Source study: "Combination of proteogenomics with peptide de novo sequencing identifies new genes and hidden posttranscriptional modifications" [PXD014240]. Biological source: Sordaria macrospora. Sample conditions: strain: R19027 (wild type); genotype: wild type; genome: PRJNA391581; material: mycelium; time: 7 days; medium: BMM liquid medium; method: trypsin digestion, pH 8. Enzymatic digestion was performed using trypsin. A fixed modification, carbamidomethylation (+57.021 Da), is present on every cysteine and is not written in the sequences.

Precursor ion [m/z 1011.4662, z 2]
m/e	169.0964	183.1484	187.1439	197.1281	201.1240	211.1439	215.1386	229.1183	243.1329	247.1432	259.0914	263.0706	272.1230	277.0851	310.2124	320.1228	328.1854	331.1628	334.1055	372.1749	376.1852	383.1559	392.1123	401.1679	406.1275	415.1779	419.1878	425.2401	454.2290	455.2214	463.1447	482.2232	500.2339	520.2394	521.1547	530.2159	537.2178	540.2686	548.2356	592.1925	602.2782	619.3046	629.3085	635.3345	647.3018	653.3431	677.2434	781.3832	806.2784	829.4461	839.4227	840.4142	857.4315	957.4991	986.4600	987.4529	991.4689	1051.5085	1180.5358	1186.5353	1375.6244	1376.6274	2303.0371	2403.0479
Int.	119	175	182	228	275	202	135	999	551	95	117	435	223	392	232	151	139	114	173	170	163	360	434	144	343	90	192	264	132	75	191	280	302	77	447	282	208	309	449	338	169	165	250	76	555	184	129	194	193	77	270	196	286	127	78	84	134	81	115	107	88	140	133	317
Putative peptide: VEVGDFPIVDDLADM(+15.99)EEI, probability 0.90
Elemental formula: C88H136N18O34S; Mass error: -0.4 ppm; Intensity explained: 53%; Cleavages seen: 6 of 17; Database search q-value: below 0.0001; From protein: CAP-Gly domain-containing protein (SMACR_02414, A0A8S8ZE01); Taxon: Sordaria macrospora; Neutral mass: 2020.918 Da; Stretches of unproven order: V1-E2, G4-D5, P7-I8, V9-D14, M15-I18
What each peak is: 537.2178 [y4]; 1375.6244 [y12]; 229.1183 [b2]; 328.1854 [b3]; 500.2339 [b5]; 647.3018 [b6]; 857.4315 [b8]; 243.1329 [y2-H2O]; 372.1749 [y3-H2O]; 482.2232 [b5-H2O]; 839.4227 [b8-H2O]; 201.1240 [a2]; 619.3046 [a6]; 829.4461 [a8]; 272.1230 [int VGD]; 310.2124 [int PIV]; 320.1228 [int GDF]; 334.1055 [int ADM(+15.99)]; 392.1123 [int DM(+15.99)E]; 401.1679 [int EVGD]; 406.1275 [int M(+15.99)EE]; 415.1779 [int DDLA]; 419.1878 [int VGDF]; 425.2401 [int PIVD]; 463.1447 [int ADM(+15.99)E]; 521.1547 [int DM(+15.99)EE]; 653.3431 [int PIVDDL]; 1376.6274 [y12 iso1]